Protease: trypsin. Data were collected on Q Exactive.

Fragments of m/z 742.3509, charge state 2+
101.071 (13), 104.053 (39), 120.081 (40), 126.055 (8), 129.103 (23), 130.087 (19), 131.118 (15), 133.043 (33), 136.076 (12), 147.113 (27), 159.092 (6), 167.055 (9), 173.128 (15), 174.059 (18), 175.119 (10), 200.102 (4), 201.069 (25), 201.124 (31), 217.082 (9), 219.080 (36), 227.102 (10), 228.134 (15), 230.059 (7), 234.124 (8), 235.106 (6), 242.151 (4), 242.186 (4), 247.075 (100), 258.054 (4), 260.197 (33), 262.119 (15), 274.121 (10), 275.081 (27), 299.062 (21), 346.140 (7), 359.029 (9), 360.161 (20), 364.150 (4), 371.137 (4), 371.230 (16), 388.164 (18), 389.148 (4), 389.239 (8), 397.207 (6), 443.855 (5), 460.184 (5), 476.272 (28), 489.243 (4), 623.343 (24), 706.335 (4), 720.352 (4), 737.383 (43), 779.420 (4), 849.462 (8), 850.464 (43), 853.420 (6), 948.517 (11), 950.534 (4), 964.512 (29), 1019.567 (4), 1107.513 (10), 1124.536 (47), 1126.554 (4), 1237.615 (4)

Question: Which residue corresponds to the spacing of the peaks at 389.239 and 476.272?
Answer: Subtraction gives 87.033, which matches the residue mass of serine (S) (87.032).

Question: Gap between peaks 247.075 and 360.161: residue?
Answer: The separation is 113.086, consistent with leucine or isoleucine (L/I) at residue mass 113.084.

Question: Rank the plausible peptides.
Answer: MDIC[Carbamidomethyl]NLNFSELK, probability 99%

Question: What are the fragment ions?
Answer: 247.075 b2 | 1124.536 y9 | 737.383 y6 | 850.464 y7 | 120.081 F immonium | 104.053 M immonium | 219.080 a2 | 133.043 C(cam) immonium | 260.197 y2 | 964.512 y8 | 476.272 y4 | 147.113 y1 | 275.081 internal-C[Carbamidomethyl]N | 623.343 y5 | 129.103 y1-H2O | 360.161 b3 | 130.087 y1-NH3 | 388.164 internal-IC[Carbamidomethyl]N | 371.230 y3-H2O | 262.119 internal-NF | 228.134 internal-NL | 1107.513 y9-NH3 | 274.121 internal-IC[Carbamidomethyl] | 217.082 internal-SE | 389.239 y3 | 234.124 internal-NF-CO | 346.140 internal-FSE-H2O | 235.106 internal-FS | 720.352 y6-NH3 | 1237.615 y10 | 389.148 internal-DIC[Carbamidomethyl] | 364.150 internal-FSE | 489.243 internal-NLNF | 242.186 y2-H2O

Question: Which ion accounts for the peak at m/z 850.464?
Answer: The signal at m/z 850.464 corresponds to y7, namely the last 7 residues (LNFSELK), charge 1+.